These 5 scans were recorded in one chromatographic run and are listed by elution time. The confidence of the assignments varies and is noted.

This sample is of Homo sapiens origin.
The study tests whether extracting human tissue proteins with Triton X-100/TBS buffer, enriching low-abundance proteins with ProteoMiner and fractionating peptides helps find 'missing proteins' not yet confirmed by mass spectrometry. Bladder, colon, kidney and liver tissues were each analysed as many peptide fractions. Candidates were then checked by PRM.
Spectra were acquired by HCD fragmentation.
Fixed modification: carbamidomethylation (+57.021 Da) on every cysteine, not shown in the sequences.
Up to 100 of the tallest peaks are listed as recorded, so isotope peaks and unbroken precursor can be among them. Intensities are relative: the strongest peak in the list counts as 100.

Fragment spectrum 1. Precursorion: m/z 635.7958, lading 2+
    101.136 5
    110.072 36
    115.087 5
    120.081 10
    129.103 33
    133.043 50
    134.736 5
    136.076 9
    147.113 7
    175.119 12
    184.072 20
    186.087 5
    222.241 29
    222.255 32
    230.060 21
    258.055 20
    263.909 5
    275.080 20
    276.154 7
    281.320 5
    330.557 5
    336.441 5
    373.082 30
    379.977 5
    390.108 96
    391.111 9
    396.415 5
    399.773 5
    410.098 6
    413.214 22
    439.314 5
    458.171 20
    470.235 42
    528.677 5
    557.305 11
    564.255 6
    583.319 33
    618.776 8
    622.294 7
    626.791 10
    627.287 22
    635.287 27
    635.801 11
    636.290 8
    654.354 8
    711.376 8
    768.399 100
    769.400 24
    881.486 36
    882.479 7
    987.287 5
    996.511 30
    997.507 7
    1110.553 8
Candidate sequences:
#1 CNDLGQLGHEK: 99%
Bond coverage: 10 of 10 | Observed mass: 1269.577 Da
Fragment ions: 110.072 is imm. H | 129.103 is y1-H2O | 133.043 is a1 | 147.113 is y1 | 186.087 is int(GQ) | 258.055 is b2-NH3 | 275.080 is b2 | 276.154 is y2 | 373.082 is b3-NH3 | 390.108 is b3 | 391.111 is b3 13C | 413.214 is y3 | 470.235 is y4 | 583.319 is y5 | 626.791 is prec-H2O++ | 627.287 is prec-NH3++ | 711.376 is y6 | 768.399 is y7 | 769.400 is y7 13C | 881.486 is y8 | 996.511 is y9 | 997.507 is y9 13C | 1110.553 is y10

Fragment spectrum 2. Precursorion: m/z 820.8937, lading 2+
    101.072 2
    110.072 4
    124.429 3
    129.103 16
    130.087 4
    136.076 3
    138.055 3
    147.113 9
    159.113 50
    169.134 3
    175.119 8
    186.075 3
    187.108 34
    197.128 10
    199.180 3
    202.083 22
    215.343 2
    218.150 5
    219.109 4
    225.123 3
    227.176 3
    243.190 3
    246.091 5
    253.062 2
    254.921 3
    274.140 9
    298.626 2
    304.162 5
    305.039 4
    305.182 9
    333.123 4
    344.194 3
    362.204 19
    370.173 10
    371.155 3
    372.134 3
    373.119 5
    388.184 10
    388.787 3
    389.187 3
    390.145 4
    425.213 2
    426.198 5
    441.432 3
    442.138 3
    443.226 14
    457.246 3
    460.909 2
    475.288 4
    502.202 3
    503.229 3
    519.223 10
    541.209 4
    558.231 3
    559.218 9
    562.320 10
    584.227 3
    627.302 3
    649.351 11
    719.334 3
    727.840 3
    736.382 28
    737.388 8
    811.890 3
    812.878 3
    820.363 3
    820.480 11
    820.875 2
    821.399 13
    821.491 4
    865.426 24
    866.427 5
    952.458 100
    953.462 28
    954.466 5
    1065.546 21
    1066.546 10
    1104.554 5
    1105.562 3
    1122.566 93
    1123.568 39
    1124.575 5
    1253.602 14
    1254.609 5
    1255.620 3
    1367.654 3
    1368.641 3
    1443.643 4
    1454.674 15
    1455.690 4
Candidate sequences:
#1 SVSNMGLSESSSLGSAK: 99%
Bond coverage: 15 of 16 | Observed mass: 1639.773 Da
Fragment ions: 129.103 is y1-H2O | 130.087 is y1-NH3 | 147.113 is y1 | 159.113 is a2 | 187.108 is b2 | 202.083 is int(SN) | 218.150 is y2 | 246.091 is int(NM) | 274.140 is b3 | 305.182 is y3 | 333.123 is int(SNM) | 344.194 is y4-H2O | 362.204 is y4 | 370.173 is b4-H2O | 371.155 is b4-NH3 | 388.184 is b4 | 389.187 is int(MGLS) | 390.145 is int(SNMG) | 475.288 is y5 | 502.202 is b5-NH3 | 519.223 is b5 | 558.231 is b6-H2O | 559.218 is b6-NH3 | 562.320 is y6 | 627.302 is y13++ | 649.351 is y7 | 719.334 is y15-NH3++ | 727.840 is y15++ | 736.382 is y8 | 737.388 is y8 13C | 811.890 is prec-H2O++ | 865.426 is y9 | 866.427 is y9 13C | 952.458 is y10 | 953.462 is y10 13C | 954.466 is y10 13C2 | 1065.546 is y11 | 1066.546 is y11 13C | 1104.554 is y12-H2O | 1105.562 is y12-H2O 13C | 1122.566 is y12 | 1123.568 is y12 13C | 1124.575 is y12 13C2 | 1253.602 is y13 | 1254.609 is y13 13C | 1255.620 is y13 13C2 | 1367.654 is y14 | 1454.674 is y15

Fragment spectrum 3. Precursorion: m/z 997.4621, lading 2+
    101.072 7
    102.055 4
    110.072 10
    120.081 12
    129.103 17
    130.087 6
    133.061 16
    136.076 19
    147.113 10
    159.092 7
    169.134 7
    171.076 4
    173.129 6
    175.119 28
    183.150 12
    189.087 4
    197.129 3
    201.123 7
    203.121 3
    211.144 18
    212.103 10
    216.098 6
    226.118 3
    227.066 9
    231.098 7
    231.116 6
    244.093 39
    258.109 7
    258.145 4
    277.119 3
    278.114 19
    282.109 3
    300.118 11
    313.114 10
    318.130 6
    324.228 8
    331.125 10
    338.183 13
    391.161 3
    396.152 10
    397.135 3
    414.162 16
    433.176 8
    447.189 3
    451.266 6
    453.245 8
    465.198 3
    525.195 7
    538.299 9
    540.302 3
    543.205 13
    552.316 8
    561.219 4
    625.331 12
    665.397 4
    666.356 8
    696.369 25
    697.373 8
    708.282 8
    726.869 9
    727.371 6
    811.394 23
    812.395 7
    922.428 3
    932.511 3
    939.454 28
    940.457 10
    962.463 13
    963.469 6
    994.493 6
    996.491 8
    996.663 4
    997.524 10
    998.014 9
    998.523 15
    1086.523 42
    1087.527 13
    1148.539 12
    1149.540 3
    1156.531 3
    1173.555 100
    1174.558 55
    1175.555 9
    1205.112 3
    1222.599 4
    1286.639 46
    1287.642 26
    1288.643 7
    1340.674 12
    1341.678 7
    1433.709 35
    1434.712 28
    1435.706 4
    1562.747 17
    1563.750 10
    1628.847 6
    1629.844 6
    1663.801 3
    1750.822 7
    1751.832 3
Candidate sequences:
#1 N[Deamidated]QSTEFLSFQDASSLYR: 70%
#2 NQ[Deamidated]STEFLSFQDASSLYR: 30%
Too few site-determining ions to place the modification firmly.
Observed mass: 1992.910 Da
Fragment ions (top candidate): 101.072 is imm. Q | 102.055 is imm. E | 120.081 is imm. F | 136.076 is imm. Y | 171.076 is int(ST-H2O) | 173.129 is int(LS-CO) | 175.119 is y1 | 189.087 is int(ST) | 201.123 is int(LS) | 216.098 is a2 | 227.066 is b2-NH3 | 231.098 is int(TE) | 244.093 is b2 | 277.119 is int(EF) | 300.118 is int(STE-H2O) | 313.114 is b3-H2O | 318.130 is int(STE) | 331.125 is b3 | 338.183 is y2 | 391.161 is int(FQD) | 414.162 is b4-H2O | 451.266 is y3 | 465.198 is int(STEF) | 538.299 is y4 | 543.205 is b5-H2O | 561.219 is b5 | 625.331 is y5 | 696.369 is y6 | 697.373 is y6 13C | 708.282 is b6 | 811.394 is y7 | 812.395 is y7 13C | 922.428 is y8-NH3 | 939.454 is y8 | 940.457 is y8 13C | 1086.523 is y9 | 1087.527 is y9 13C | 1156.531 is y10-NH3 | 1173.555 is y10 | 1174.558 is y10 13C | 1175.555 is y10 13C2 | 1286.639 is y11 | 1287.642 is y11 13C | 1288.643 is y11 13C2 | 1433.709 is y12 | 1434.712 is y12 13C | 1435.706 is y12 13C2 | 1562.747 is y13 | 1563.750 is y13 13C | 1663.801 is y14 | 1750.822 is y15 | 1751.832 is y15 13C

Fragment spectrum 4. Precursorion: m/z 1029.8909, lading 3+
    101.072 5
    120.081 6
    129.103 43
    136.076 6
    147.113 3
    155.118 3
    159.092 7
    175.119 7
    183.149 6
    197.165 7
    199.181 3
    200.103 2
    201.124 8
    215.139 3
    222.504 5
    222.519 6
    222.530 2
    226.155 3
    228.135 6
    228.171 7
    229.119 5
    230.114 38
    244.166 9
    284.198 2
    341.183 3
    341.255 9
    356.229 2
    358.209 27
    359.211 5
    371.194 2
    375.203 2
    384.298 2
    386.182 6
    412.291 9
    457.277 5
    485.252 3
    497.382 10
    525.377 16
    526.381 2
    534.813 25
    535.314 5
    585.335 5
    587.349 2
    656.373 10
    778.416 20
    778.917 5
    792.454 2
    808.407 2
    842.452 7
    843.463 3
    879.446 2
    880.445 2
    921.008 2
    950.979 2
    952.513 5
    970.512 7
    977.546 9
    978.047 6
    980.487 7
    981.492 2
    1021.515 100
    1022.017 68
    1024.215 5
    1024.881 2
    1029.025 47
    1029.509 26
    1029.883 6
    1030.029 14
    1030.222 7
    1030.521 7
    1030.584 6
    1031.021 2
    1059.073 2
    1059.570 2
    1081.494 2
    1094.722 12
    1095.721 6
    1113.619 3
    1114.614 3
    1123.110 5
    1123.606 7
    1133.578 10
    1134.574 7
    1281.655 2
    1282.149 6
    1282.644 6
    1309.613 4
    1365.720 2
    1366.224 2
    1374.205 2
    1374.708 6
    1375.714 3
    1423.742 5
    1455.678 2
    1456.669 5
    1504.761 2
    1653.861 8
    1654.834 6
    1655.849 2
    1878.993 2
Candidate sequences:
#1 KIVAIGTSDLDKTQLEQLYQWAQVKPN picked at isotope +1: 90%
Bond coverage: 15 of 26 | Observed mass: 3086.651 Da (M+1 peak)
Fragment ions: 101.072 is imm. Q | 136.076 is imm. Y | 159.092 is imm. W | 230.114 is y2 | 284.198 is int(IVA) | 341.183 is y3-NH3 | 341.255 is b3 | 356.229 is int(QVK) | 358.209 is y3 | 359.211 is y3 13C | 371.194 is int(QLE) | 384.298 is a4 | 386.182 is int(QWA) | 412.291 is b4 | 457.277 is y4 | 485.252 is int(WAQV) | 497.382 is a5 | 525.377 is b5 | 526.381 is b5 13C | 585.335 is y5 | 656.373 is y6 | 792.454 is b15++ | 842.452 is y7 | 921.008 is b17++ | 970.512 is y8 | 977.546 is b18++ | 978.047 is b18++ 13C | 1059.073 is b19++ | 1059.570 is b19++ 13C | 1113.619 is b11 | 1114.614 is b11 13C | 1123.110 is b20++ | 1123.606 is b20++ 13C | 1133.578 is y9 | 1134.574 is y9 13C | 1281.655 is y22++ | 1282.149 is y22++ 13C | 1282.644 is y22++ 13C2 | 1374.708 is y11 | 1375.714 is y11 13C

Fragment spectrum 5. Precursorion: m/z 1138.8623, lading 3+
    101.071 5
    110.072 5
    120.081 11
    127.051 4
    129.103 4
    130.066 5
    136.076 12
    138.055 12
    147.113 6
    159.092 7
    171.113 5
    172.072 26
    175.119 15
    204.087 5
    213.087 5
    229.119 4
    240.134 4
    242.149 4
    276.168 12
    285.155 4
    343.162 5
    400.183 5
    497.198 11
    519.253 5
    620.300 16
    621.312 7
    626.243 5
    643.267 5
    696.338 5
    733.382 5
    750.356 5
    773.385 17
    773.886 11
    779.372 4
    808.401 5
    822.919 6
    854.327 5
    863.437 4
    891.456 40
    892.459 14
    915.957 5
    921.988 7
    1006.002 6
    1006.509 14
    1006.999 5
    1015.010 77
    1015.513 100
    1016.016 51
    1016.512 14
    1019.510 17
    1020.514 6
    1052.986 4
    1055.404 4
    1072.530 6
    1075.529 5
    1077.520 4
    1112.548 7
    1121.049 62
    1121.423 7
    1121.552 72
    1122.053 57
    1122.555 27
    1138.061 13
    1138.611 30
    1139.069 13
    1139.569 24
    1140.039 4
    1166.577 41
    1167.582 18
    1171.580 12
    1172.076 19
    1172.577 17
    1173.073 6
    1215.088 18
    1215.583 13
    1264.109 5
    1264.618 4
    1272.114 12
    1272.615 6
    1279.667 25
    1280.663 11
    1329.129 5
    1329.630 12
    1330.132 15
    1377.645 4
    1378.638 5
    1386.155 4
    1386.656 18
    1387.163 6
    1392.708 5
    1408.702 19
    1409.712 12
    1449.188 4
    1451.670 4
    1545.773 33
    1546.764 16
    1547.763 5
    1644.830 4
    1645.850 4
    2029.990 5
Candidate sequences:
#1 GNIDNENNNSTPDPTWVHEIFQGTLTNETR picked at isotope +1: 90%
Bond coverage: 24 of 29 | Observed mass: 3413.565 Da (M+1 peak)
Fragment ions: 101.071 is imm. Q | 110.072 is imm. H | 120.081 is imm. F | 159.092 is imm. W | 172.072 is b2 | 175.119 is y1 | 213.087 is int(PD) | 229.119 is int(ID) | 276.168 is y2 | 285.155 is b3 | 343.162 is int(NID) | 400.183 is b4 | 497.198 is b5-NH3 | 519.253 is y4 | 620.300 is y5 | 621.312 is int(PTWVH) | 626.243 is b6-NH3 | 643.267 is b6 | 696.338 is y12-NH3++ | 733.382 is y6 | 750.356 is int(PTWVHE) | 773.385 is y13++ | 773.886 is y13++ 13C | 822.919 is y14++ | 854.327 is b8-NH3 | 891.456 is y8 | 892.459 is y8 13C | 915.957 is y15++ | 1006.002 is y17-H2O++ | 1006.509 is y17-NH3++ | 1015.010 is y17++ | 1015.513 is y17++ 13C | 1016.016 is y17++ 13C2 | 1016.512 is y17++ 13C3 | 1019.510 is y9 | 1020.514 is y9 13C | 1055.404 is b10-NH3 | 1072.530 is y18++ | 1112.548 is y19-NH3++ | 1121.049 is y19++ | 1121.552 is y19++ 13C | 1122.053 is y19++ 13C2 | 1122.555 is y19++ 13C3 | 1166.577 is y10 | 1167.582 is y10 13C | 1171.580 is y20++ | 1172.076 is y20++ 13C | 1172.577 is y20++ 13C2 | 1173.073 is y20++ 13C3 | 1215.088 is y21++ | 1215.583 is y21++ 13C | 1272.114 is y22++ | 1272.615 is y22++ 13C | 1279.667 is y11 | 1280.663 is y11 13C | 1329.129 is y23++ | 1329.630 is y23++ 13C | 1330.132 is y23++ 13C2 | 1377.645 is y24-NH3++ | 1386.155 is y24++ | 1386.656 is y24++ 13C | 1387.163 is y24++ 13C2 | 1408.702 is y12 | 1409.712 is y12 13C | 1545.773 is y13 | 1546.764 is y13 13C | 1547.763 is y13 13C2 | 1644.830 is y14